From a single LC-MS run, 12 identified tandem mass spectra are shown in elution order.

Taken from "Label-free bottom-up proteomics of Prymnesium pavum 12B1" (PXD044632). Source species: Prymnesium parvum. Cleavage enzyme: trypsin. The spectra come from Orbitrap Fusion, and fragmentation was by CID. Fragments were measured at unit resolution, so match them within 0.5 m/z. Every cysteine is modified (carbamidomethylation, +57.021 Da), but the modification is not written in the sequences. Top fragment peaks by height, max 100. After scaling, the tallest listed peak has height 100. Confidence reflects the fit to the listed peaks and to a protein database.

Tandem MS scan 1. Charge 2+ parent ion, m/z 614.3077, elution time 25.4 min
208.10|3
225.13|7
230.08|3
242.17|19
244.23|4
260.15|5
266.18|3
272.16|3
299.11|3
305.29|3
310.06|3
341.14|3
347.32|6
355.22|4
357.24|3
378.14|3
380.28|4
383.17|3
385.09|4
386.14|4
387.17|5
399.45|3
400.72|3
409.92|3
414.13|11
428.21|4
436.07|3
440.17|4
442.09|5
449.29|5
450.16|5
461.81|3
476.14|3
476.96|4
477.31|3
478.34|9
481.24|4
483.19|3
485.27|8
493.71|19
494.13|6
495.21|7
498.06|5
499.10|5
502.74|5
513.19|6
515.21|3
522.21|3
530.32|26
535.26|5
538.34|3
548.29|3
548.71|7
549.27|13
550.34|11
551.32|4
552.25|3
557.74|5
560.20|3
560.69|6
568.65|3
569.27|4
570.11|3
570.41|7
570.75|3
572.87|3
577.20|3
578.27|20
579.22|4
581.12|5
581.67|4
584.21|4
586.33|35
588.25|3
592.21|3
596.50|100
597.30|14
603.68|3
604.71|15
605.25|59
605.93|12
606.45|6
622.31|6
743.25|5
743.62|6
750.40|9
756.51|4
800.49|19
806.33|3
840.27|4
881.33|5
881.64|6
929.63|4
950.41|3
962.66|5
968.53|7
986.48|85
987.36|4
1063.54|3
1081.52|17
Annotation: 260.15: y2+ +IK | 347.32: y3+ +S | 478.34: y4+ +M | 800.49: y7+ +GHQ | 986.48: y9+ +GE | 493.71: y9++ | 242.17: b2+ +LQ | 428.21: b4+ +GE | 485.27: b5+ +G | 622.31: b6+ +H | 750.40: b7+ +Q | 881.33: b8+ +M | 1081.52: b10+ +SI | 225.13: b2-NH3+ | 950.41: b9-H2O+ | 1063.54: b10-H2O+ | 605.25: p-H2O++ | 987.36: y9+ 13C
Call: LQGEGHQMSIK
Confidence: 99%
Other contenders: none
Molecular formula: C51H86N16O17S; Matched intensity: 35%; Measured neutral mass: 1226.601 Da

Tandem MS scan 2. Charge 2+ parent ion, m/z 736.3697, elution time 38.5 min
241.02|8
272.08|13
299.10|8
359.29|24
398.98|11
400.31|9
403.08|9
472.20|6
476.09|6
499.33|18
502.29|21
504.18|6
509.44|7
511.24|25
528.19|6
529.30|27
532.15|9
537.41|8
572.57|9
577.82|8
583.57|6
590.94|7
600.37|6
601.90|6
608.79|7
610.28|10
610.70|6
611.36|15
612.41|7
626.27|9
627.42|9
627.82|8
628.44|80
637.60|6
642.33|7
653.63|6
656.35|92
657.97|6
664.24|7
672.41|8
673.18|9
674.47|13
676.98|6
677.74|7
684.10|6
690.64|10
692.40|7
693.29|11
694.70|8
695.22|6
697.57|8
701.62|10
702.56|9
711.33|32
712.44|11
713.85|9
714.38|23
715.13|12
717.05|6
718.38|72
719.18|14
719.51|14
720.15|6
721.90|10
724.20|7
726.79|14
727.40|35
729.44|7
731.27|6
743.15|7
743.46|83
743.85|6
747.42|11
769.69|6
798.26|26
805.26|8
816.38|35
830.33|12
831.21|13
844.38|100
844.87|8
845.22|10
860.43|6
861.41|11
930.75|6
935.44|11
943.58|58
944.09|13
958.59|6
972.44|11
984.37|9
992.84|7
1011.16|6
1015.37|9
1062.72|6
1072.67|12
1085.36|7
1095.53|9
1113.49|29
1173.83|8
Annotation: 272.08: y2+ +PR | 359.29: y3+ +S | 656.35: y6+ +PAE | 743.46: y7+ +S | 844.38: y8+ +T | 943.58: y9+ +V | 1072.67: y10+ +E | 1173.83: y11+ +T | 299.10: b3+ +AVQ | 400.31: b4+ +T | 529.30: b5+ +E | 628.44: b6+ +V | 729.44: b7+ +T | 816.38: b8+ +S | 984.37: b10+ +PA | 1113.49: b11+ +E | 511.24: b5-H2O+ | 610.28: b6-H2O+ | 611.36: b6-NH3+ | 711.33: b7-H2O+ | 1095.53: b11-H2O+ | 600.37: a6+ | 727.40: p-H2O++ | 612.41: b6-NH3+ 13C | 712.44: b7-H2O+ 13C
Call: AVQTEVTSPAESPR
Confidence: 99%
Other contenders: none
Molecular formula: C61H102N18O24; Matched intensity: 50%; Measured neutral mass: 1470.725 Da

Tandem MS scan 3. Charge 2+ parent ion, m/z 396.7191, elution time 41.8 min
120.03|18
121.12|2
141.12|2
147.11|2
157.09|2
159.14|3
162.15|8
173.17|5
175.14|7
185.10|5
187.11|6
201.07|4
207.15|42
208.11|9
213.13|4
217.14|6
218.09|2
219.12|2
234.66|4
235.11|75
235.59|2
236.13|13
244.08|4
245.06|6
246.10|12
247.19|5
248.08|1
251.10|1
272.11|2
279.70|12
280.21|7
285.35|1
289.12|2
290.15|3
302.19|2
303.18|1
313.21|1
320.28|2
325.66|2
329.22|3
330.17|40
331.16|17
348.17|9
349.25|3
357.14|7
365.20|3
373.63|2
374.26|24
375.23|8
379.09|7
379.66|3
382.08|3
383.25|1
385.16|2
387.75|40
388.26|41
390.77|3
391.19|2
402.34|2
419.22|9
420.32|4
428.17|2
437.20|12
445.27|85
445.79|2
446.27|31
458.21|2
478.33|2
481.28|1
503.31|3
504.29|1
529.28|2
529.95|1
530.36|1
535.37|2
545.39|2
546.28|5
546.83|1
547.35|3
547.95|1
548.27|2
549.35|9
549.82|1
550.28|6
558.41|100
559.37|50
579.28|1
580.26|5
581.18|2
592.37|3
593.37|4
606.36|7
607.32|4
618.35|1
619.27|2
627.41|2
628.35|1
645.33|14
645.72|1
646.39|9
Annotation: 175.14: y1+ +R | 246.10: y2+ +A | 374.26: y3+ +Q | 445.27: y4+ +A | 558.41: y5+ +I | 279.70: y5++ | 645.33: y6+ +S | 235.11: b2+ +FS | 348.17: b3+ +I | 419.22: b4+ +A | 357.14: y3-NH3+ | 627.41: y6-H2O+ | 217.14: b2-H2O+ | 330.17: b3-H2O+ | 207.15: a2+ | 387.75: p-H2O++ | 375.23: y3+ 13C | 559.37: y5+ 13C
Call: FSIAQAR
Confidence: 99%
Other contenders: none
Molecular formula: C35H57N11O10; Matched intensity: 60%; Measured neutral mass: 791.424 Da

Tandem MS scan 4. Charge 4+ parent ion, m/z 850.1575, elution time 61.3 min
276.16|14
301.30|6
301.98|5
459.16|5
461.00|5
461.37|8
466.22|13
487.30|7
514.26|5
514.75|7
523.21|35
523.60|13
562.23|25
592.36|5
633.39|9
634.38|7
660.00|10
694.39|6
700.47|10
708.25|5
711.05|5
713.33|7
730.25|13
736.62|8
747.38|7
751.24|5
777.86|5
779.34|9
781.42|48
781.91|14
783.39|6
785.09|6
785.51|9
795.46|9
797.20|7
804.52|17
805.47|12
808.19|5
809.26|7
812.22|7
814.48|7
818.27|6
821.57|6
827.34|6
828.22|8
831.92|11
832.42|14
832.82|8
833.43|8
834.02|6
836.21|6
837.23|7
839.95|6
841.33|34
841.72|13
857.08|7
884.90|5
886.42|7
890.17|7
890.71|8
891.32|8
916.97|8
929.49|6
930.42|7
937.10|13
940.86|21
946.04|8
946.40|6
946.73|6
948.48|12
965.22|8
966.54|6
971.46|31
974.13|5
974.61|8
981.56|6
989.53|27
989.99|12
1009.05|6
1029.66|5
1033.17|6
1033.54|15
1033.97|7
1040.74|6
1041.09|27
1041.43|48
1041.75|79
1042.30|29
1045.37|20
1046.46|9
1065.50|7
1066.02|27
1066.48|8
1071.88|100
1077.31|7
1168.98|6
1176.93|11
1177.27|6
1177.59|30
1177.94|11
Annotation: 562.23: y5+ | 633.39: y6+ +A | 747.38: y7+ +N | 804.52: y8+ +G | 891.32: y9+ +S | 948.48: y10+ +G | 1045.37: y11+ +P | 523.21: y11++ | 821.57: y17++ | 940.86: y20++ +PAA | 989.53: y21++ +P | 971.46: y29+++ | 1071.88: y31+++ +DW | 487.30: b4+ | 730.25: b6+ +NE | 1176.93: b22++ | 1046.46: y11+ 13C
Call: GQDWNEVTFTNKPPAARPGSAQPGSGNATSAQR
Confidence: 99%
Other contenders: none
Molecular formula: C143H221N47O50; Matched intensity: 29%; Measured neutral mass: 3396.601 Da

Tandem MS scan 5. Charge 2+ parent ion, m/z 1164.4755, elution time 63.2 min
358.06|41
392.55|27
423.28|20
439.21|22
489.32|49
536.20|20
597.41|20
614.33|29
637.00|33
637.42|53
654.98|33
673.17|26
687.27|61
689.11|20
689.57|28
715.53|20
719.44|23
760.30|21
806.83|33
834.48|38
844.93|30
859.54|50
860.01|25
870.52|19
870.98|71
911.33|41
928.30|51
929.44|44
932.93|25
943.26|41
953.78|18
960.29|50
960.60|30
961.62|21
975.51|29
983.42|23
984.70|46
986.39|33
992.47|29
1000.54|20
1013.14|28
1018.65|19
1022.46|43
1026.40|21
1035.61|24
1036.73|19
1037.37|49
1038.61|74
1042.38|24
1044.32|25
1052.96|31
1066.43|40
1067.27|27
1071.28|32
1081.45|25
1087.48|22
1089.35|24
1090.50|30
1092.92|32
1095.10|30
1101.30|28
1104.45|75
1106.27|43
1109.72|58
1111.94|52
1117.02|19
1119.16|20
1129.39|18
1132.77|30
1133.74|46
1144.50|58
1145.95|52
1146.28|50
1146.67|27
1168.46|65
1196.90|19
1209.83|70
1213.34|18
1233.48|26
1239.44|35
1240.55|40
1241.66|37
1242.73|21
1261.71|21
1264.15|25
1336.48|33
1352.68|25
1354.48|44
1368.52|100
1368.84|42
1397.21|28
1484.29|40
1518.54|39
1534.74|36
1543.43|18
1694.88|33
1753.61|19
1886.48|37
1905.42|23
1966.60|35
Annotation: 536.20: y4+ | 1168.46: y11+ | 1239.44: y12+ +A | 1368.52: y13+ +E | 992.47: y18++ | 1129.39: y21++ +ASD | 960.29: b9+ | 1089.35: b10+ +E | 983.42: y18-H2O++ | 1071.28: b10-H2O+ | 1233.48: a12+
Call: AASDPMEEEEATNSTGATEMTR
Confidence: 90%
Other contenders: none
Molecular formula: C90H146N26O42S2; Matched intensity: 12%; Measured neutral mass: 2326.936 Da

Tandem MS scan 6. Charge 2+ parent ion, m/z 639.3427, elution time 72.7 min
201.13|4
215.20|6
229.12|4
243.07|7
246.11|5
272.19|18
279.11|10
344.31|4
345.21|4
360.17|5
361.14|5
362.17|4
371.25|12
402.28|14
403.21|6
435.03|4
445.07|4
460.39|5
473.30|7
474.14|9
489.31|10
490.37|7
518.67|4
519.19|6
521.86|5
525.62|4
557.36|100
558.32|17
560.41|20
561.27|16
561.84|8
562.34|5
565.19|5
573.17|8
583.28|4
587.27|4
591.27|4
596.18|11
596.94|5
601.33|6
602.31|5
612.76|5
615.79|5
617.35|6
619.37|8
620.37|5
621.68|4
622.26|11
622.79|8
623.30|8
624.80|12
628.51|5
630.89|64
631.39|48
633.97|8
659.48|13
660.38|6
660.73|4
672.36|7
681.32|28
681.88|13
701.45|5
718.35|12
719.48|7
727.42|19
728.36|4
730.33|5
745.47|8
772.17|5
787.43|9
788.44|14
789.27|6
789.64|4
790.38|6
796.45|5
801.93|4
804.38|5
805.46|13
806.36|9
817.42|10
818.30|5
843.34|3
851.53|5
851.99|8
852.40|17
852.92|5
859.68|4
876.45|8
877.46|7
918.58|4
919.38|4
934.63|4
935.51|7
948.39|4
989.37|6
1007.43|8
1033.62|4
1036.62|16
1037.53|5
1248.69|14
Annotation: 246.11: y2+ +AR | 402.28: y4+ +GV | 489.31: y5+ +S | 560.41: y6+ +A | 659.48: y7+ +V | 730.33: y8+ +A | 787.43: y9+ +G | 934.63: y10+ +F | 243.07: b2+ +LE | 344.31: b3+ +T | 619.37: b6+ +FGA | 718.35: b7+ +V | 876.45: b9+ +AS | 229.12: y2-NH3+ | 473.30: b4-H2O+ | 601.33: b6-H2O+ | 215.20: a2+ | 660.38: y7+ 13C | 719.48: b7+ 13C
Call: LETFGAVASGVAR
Confidence: 99%
Other contenders: none
Molecular formula: C56H92N16O18; Matched intensity: 16%; Measured neutral mass: 1276.671 Da

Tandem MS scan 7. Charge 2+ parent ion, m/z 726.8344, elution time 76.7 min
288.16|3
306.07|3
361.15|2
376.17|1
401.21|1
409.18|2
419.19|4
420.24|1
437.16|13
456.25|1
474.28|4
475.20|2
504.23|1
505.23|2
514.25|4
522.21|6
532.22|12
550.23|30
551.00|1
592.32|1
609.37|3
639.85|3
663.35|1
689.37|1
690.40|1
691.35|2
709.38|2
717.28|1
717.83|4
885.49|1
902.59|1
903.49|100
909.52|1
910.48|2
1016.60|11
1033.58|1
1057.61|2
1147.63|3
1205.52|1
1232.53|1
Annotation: 903.49: y9+ | 1016.60: y10+ +I | 1147.63: y11+ +M | 639.85: y12++ +M | 306.07: b3+ +SSM | 437.16: b4+ +M | 550.23: b5+ +I | 1205.52: b12+ | 288.16: b3-H2O+ | 419.19: b4-H2O+ | 532.22: b5-H2O+ | 522.21: a5+ | 717.83: p-H2O++
Call: SSMMIPSDALGDTK
Confidence: 90%
Other contenders: none
Molecular formula: C59H101N15O23S2; Matched intensity: 81%; Measured neutral mass: 1451.654 Da

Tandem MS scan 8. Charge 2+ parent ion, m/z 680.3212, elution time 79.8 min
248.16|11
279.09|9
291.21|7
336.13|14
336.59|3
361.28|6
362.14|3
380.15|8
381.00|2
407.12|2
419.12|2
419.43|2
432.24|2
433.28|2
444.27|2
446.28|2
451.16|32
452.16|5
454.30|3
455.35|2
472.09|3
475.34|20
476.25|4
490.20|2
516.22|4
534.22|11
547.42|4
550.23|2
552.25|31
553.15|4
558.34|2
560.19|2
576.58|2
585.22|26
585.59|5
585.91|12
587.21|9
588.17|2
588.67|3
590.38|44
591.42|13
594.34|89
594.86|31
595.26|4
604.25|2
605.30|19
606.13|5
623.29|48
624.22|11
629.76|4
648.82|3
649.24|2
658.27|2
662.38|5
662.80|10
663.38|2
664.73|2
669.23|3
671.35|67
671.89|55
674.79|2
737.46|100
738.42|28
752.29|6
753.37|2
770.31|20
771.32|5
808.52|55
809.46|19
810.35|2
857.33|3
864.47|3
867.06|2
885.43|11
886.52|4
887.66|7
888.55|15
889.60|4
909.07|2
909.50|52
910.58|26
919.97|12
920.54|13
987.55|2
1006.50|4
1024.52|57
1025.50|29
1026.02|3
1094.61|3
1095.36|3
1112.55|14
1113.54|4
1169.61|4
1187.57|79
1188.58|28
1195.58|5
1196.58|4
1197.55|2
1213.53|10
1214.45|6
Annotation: 248.16: y2+ +TK | 361.28: y3+ +L | 475.34: y4+ +N | 590.38: y5+ +D | 737.46: y6+ +F | 808.52: y7+ +A | 909.50: y8+ +T | 1024.52: y9+ +D | 1187.57: y10+ +Y | 594.34: y10++ | 336.13: b3+ +TAY | 451.16: b4+ +D | 552.25: b5+ +T | 623.29: b6+ +A | 770.31: b7+ +F | 885.43: b8+ +D | 1112.55: b10+ +NL | 1213.53: b11+ +T | 1006.50: y9-H2O+ | 1169.61: y10-H2O+ | 433.28: b4-H2O+ | 534.22: b5-H2O+ | 605.30: b6-H2O+ | 752.29: b7-H2O+ | 1195.58: b11-H2O+ | 671.35: p-H2O++ | 452.16: b4+ 13C | 476.25: y4+ 13C | 553.15: b5+ 13C | 591.42: y5+ 13C | 606.13: b6-H2O+ 13C | 624.22: b6+ 13C | 738.42: y6+ 13C | 753.37: b7-H2O+ 13C | 771.32: b7+ 13C | 809.46: y7+ 13C | 886.52: b8+ 13C | 910.58: y8+ 13C | 1025.50: y9+ 13C | 1113.54: b10+ 13C | 1188.58: y10+ 13C | 1214.45: b11+ 13C
Call: TAYDTAFDNLTK
Confidence: 99%
Other contenders: none
Molecular formula: C60H90N14O22; Matched intensity: 75%; Measured neutral mass: 1358.628 Da

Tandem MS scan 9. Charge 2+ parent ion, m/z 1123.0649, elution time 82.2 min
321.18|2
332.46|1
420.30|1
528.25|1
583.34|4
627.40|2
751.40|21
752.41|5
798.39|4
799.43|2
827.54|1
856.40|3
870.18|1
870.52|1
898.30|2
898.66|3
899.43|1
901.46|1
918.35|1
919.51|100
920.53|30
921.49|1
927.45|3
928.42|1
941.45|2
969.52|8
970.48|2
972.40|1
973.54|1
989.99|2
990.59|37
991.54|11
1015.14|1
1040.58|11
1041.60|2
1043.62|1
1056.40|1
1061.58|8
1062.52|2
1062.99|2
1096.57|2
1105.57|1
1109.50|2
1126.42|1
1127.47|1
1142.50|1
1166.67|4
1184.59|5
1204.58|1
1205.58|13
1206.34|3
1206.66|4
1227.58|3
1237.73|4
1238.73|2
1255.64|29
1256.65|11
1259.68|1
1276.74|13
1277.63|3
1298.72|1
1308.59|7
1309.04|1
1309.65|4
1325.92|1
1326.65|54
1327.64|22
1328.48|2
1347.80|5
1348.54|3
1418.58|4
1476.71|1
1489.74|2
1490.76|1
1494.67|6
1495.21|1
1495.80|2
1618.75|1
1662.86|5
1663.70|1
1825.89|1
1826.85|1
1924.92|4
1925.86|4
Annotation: 321.18: y3+ +SSK | 420.30: y4+ +V | 583.34: y5+ +Y | 751.40: y7+ +PA | 919.51: y9+ +PA | 990.59: y10+ +A | 1061.58: y11+ +A | 1205.58: y13+ +SG | 1276.74: y14+ +A | 1347.80: y15+ +A | 1489.74: y17+ +AA | 898.66: b9+ | 969.52: b10+ +A | 1040.58: b11+ +A | 1184.59: b13+ +SG | 1255.64: b14+ +A | 1326.65: b15+ +A | 1494.67: b17+ +PA | 1662.86: b19+ +PA | 1825.89: b20+ +Y | 1924.92: b21+ +V | 1109.50: b12-H2O+ | 1166.67: b13-H2O+ | 1237.73: b14-H2O+ | 1308.59: b15-H2O+ | 941.45: a10+ | 1227.58: a14+ | 752.41: y7+ 13C | 920.53: y9+ 13C | 970.48: b10+ 13C | 991.54: y10+ 13C | 1041.60: b11+ 13C | 1062.52: y11+ 13C | 1238.73: b14-H2O+ 13C | 1256.65: b14+ 13C | 1277.63: y14+ 13C | 1327.64: b15+ 13C | 1490.76: y17+ 13C | 1663.70: b19+ 13C | 1826.85: b20+ 13C | 1925.86: b21+ 13C
Call: IVAEDVEAAAASGAAPAPAYVSSK
Confidence: 99%
Other contenders: none
Molecular formula: C98H157N25O35; Matched intensity: 86%; Measured neutral mass: 2244.115 Da

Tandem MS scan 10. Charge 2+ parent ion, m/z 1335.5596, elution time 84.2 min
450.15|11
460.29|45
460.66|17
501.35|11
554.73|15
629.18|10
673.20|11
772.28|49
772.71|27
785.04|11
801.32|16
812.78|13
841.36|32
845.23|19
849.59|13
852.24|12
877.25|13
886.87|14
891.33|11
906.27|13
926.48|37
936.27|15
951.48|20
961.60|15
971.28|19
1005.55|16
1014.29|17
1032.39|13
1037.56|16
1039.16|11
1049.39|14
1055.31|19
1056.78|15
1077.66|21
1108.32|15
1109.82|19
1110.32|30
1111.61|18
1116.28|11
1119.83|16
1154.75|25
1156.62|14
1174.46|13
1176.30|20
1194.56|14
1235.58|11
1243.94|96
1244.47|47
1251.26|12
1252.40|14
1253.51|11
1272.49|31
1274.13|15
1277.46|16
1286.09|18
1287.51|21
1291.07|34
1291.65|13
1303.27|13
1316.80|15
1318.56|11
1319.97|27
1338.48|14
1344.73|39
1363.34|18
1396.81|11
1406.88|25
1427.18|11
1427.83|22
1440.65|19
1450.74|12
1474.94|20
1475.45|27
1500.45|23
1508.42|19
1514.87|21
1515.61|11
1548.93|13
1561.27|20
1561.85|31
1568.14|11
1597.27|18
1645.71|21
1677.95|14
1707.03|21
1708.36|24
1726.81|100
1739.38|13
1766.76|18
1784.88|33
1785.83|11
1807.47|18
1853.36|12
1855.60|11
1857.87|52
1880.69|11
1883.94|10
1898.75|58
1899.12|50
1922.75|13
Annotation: 460.29: y4+ | 772.28: y7+ +PSQ | 1056.78: y10+ +AVN | 1427.83: y13+ +PNC | 1514.87: y14+ +S | 1726.81: y16+ +PD | 1857.87: y17+ +M | 1111.61: y20++ +FGC | 1156.62: b10+ | 1784.88: b16+ | 1898.75: b17+ +N | 926.48: b8-H2O+ | 1766.76: b16-H2O+ | 1785.83: b16+ 13C
Call: FEATFGCMPDSPNCAVNPSQPSEK
Confidence: 90%
Other contenders: none
Molecular formula: C112H168N30O40S3; Matched intensity: 24%; Measured neutral mass: 2669.105 Da

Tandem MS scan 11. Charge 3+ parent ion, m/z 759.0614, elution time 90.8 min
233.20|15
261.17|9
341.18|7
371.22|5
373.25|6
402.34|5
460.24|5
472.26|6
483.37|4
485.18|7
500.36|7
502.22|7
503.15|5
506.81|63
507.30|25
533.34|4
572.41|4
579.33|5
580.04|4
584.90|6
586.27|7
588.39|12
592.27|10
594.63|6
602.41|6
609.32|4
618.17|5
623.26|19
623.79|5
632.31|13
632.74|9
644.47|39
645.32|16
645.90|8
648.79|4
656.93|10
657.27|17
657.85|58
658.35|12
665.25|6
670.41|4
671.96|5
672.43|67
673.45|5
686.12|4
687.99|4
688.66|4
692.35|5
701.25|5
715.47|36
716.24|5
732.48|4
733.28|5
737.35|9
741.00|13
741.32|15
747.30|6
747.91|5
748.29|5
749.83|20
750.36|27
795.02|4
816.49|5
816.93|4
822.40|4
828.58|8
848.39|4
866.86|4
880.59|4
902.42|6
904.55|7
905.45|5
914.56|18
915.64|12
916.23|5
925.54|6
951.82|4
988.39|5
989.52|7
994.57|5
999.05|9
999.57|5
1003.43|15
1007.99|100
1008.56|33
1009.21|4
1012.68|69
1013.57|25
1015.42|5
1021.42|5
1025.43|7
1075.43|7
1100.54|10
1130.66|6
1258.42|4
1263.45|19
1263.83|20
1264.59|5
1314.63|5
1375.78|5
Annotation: 644.47: y6+ | 715.47: y7+ +A | 828.58: y8+ +L | 915.64: y9+ +S | 1012.68: y10+ +P | 506.81: y10++ | 588.39: y11++ +Y | 1007.99: y19++ | 261.17: b2+ +FL | 999.57: b9+ | 1100.54: b10+ +T | 632.31: b11++ +Y | 816.49: b15++ | 999.05: y19-H2O++ | 623.26: b11-H2O++ | 233.20: a2+ | 645.32: y6+ 13C | 1013.57: y10+ 13C
Call: FLPDKPDGETYPSLAPLSISK
Confidence: 99%
Other contenders: none
Molecular formula: C105H163N23O33; Matched intensity: 39%; Measured neutral mass: 2274.162 Da

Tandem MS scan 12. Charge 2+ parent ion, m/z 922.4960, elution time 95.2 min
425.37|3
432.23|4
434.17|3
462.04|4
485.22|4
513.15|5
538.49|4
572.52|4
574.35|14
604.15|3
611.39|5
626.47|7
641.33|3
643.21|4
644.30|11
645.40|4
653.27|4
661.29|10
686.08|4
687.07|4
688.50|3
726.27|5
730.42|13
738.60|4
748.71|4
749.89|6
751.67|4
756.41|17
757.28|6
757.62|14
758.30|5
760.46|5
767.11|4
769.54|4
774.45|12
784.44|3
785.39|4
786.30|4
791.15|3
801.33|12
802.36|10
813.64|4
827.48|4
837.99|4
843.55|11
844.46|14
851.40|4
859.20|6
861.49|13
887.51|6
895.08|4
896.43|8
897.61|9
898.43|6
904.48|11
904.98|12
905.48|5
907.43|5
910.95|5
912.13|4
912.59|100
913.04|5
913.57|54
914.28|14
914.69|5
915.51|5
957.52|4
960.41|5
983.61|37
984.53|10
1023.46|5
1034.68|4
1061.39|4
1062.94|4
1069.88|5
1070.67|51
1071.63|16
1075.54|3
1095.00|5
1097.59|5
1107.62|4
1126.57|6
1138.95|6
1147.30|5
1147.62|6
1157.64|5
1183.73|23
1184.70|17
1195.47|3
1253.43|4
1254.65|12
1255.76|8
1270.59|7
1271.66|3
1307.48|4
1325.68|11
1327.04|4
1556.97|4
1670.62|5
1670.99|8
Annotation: 574.35: y6+ | 912.59: y9+ +PQL | 983.61: y10+ +A | 1070.67: y11+ +S | 1183.73: y12+ +L | 1254.65: y13+ +A | 1325.68: y14+ +A | 661.29: b7+ | 774.45: b8+ +L | 861.49: b9+ +S | 1157.64: b12+ +APQ | 1556.97: b17+ | 644.30: b7-NH3+ | 756.41: b8-H2O+ | 843.55: b9-H2O+ | 844.46: b9-NH3+ | 904.48: a10+ | 645.40: b7-NH3+ 13C | 757.28: b8-H2O+ 13C | 984.53: y10+ 13C | 1071.63: y11+ 13C | 1184.70: y12+ 13C | 1255.76: y13+ 13C
Call: FNGSLAALSAPQLGSAAIR
Confidence: 99%
Other contenders: none
Molecular formula: C81H134N24O25; Matched intensity: 48%; Measured neutral mass: 1842.977 Da